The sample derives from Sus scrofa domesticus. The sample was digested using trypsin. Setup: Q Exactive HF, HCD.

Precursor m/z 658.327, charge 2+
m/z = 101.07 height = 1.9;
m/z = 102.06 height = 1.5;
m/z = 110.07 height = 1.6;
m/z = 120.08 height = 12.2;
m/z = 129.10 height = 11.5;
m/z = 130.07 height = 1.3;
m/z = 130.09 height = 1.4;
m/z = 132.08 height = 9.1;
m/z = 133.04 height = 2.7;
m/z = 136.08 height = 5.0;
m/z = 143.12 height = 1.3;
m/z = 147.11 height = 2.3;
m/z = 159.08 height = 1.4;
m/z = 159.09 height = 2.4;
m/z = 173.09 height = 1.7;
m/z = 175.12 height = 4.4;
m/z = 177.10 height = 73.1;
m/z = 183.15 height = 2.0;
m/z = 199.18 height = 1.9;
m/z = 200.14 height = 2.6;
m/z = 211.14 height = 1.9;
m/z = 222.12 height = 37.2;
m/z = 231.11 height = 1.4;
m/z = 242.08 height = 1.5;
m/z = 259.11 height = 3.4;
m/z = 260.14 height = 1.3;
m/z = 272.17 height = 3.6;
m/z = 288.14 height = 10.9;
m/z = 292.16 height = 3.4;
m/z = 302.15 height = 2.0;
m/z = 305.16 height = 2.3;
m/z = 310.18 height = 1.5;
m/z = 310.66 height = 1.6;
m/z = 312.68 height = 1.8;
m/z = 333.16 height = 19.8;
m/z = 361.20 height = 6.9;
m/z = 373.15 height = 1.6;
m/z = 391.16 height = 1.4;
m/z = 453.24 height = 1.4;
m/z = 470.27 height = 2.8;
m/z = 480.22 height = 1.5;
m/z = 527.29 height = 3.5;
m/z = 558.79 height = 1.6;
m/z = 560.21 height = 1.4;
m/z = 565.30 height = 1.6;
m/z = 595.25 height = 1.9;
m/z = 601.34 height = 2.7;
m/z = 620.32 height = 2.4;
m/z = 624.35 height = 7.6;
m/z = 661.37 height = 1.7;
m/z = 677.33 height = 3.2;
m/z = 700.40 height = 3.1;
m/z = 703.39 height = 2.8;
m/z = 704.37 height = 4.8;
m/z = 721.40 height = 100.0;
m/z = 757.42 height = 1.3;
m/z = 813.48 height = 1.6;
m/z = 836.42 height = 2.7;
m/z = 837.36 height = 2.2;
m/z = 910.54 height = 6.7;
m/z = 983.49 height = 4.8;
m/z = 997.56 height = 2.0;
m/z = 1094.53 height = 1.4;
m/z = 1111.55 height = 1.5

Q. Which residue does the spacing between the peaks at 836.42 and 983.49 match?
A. The gap comes to 147.07. The residue that fits is phenylalanine (F), residue mass 147.07.

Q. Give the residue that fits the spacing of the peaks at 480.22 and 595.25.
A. Here the gap is 115.03, a match for aspartate (D) with its residue mass of 115.03.

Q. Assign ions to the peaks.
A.
175.12,y1 +R
470.27,y4 +PPT
527.29,y5 +G
624.35,y6 +P
312.68,y6^2+
721.40,y7 +P
361.20,y7^2+
836.42,y8 +D
983.49,y9 +F
1111.55,y10 +Q
333.16,b2 +[Carbamidomethyl]-FQ
480.22,b3 +F
595.25,b4 +D
453.24,y4-NH3
703.39,y7-H2O
704.37,y7-NH3
1094.53,y10-NH3
177.10,a1
305.16,a2
391.16,int. QFD
101.07,Imm-Q
120.08,Imm-F

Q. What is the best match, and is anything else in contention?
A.
1) [Carbamidomethyl]-FQFDPPGPPTR (high)

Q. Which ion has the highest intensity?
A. m/z 721.40 represents y7, namely the last 7 residues (PPGPPTR), charge 1+.

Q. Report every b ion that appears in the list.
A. b2, b3 and b4.

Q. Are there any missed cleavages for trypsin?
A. No site was missed.

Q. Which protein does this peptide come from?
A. Titin (A0A480SN35), residues 8653 to 8663; the same sequence is also encoded elsewhere (other genes: 18).